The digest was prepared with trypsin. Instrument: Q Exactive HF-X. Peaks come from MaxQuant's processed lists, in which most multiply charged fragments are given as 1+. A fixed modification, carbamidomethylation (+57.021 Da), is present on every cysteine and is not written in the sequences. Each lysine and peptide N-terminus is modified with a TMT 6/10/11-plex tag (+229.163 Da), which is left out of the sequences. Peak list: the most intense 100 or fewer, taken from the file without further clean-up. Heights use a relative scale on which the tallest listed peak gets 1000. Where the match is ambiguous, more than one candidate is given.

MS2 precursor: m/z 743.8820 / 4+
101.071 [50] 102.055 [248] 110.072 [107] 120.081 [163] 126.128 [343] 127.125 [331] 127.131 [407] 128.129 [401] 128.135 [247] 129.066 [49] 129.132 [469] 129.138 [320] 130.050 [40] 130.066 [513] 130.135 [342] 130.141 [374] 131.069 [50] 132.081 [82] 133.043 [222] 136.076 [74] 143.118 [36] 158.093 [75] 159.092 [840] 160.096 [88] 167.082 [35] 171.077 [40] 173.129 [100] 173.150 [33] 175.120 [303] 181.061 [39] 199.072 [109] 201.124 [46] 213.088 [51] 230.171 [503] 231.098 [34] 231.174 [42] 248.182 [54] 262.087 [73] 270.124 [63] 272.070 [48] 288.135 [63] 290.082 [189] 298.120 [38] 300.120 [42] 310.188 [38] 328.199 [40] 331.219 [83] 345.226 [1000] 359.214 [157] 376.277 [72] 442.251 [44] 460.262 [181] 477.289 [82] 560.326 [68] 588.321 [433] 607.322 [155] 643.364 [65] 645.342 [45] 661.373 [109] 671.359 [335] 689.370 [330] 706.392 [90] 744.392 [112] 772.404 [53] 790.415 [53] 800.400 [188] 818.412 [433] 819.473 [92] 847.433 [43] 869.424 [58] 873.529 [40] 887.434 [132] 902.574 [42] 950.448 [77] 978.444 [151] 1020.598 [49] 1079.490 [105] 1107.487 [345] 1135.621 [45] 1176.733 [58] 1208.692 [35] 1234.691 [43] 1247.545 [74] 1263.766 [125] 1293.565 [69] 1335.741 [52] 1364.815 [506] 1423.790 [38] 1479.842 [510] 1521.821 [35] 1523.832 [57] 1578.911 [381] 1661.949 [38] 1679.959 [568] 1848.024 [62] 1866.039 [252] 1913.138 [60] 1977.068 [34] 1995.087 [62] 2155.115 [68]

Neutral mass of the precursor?
The m/z less the proton mass (1.00728), all multiplied by 4, is 2971.499 Da.

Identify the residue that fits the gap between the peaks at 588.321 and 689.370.
Spacing 101.049 -> threonine (T), residue mass 101.048.

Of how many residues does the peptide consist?
Residue count: 21.

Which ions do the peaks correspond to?
| m/z | ion |
|---|---|
| 175.120 | y1 |
| 345.226 | y3 |
| 607.322 | y5 |
| 706.392 | y6 |
| 819.473 | y7 |
| 1176.733 | y8 |
| 1263.766 | y9 |
| 1364.815 | y10 |
| 1479.842 | y11 |
| 1578.911 | y12 |
| 1679.959 | y13 |
| 1866.039 | y14 |
| 1995.087 | y15 |
| 2155.115 | y16 |
| 359.214 | b1 |
| 460.262 | b2 |
| 588.321 | b3 |
| 689.370 | b4 |
| 818.412 | b5 |
| 978.444 | b6 |
| 1107.487 | b7 |
| 1293.565 | b8 |
| 158.093 | y1-NH3 |
| 328.199 | y3-NH3 |
| 1661.949 | y13-H2O |
| 1848.024 | y14-H2O |
| 1977.068 | y15-H2O |
| 442.251 | b2-H2O |
| 671.359 | b4-H2O |
| 800.400 | b5-H2O |
| 331.219 | a1 |
| 560.326 | a3 |
| 661.373 | a4 |
| 790.415 | a5 |
| 950.448 | a6 |
| 1079.490 | a7 |
| 173.129 | int TV-CO |
| 201.124 | int TV |
| 213.088 | int TE-H2O |
| 231.098 | int TE |
| 262.087 | int EC-CO |
| 270.124 | int WT-H2O |
| 272.070 | int EC-H2O |
| 288.135 | int WT |
| 290.082 | int EC |
| 101.071 | Q immonium |
| 102.055 | E immonium |
| 120.081 | F immonium |
| 133.043 | C(cam) immonium |
| 159.092 | W immonium |
| 230.171 | whole tag |
| 126.128 | tag reporter |
| 127.125 | tag reporter |
| 127.131 | tag reporter |
| 128.129 | tag reporter |
| 128.135 | tag reporter |
| 129.132 | tag reporter |
| 129.138 | tag reporter |
| 130.135 | tag reporter |
| 130.141 | tag reporter |
| 160.096 | W immonium 13C |
| 231.174 | whole tag 13C |

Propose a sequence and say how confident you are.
{"ETQTECEWTVDTSKLVFDGLR": "99%"}

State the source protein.
Desmoplakin (DSP, P15924), residues 1952 to 1972.

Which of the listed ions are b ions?
b1, b2, b3, b4, b5, b6, b7 and b8.

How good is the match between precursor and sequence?
Calc. m/z 743.8823, error -0.5 ppm.